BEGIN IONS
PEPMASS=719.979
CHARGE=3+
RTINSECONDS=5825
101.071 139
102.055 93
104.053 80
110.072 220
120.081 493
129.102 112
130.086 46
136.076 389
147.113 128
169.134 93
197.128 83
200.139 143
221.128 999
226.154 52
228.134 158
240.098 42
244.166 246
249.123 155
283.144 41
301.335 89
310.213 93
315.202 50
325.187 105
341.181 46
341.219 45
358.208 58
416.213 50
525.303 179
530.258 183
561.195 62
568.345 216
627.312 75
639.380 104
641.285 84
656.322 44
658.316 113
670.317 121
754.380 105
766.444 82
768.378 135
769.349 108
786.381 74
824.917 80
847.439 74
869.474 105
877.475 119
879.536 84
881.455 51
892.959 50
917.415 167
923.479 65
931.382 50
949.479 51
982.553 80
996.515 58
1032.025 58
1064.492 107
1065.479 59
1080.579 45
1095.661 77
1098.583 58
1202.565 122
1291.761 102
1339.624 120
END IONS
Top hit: IDCDNLEQYFMQQGGGPDK
Conf.: 0.98
Formula: C91H136N24O33S2
Cleavages seen: 9 of 18
Source protein: ATP-dependent RNA helicase DDX1 (Ddx1, Q91VR5)
Residues: 517-535
Peak labels: [(147.113, "y1"), (416.213, "y4"), (530.258, "y6"), (658.316, "y7"), (786.381, "y8"), (917.415, "y9"), (1064.492, "y10"), (561.195, "b5"), (931.382, "b8"), (129.102, "y1-18"), (130.086, "y1-17"), (341.181, "y3-18"), (641.285, "y7-17"), (769.349, "y8-17"), (101.071, "imm Q"), (102.055, "imm E"), (104.053, "imm M"), (120.081, "imm F"), (136.076, "imm Y")]

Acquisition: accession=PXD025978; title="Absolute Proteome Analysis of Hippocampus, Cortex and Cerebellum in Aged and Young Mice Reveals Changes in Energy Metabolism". Sample source (organism): Mus musculus. Recorded for this sample: strain: C57BL/10J; extract: SDS lysate, MED FASP LysC and trypsin digest. Proteolysis was carried out with trypsin. Setup: Q Exactive HF, HCD.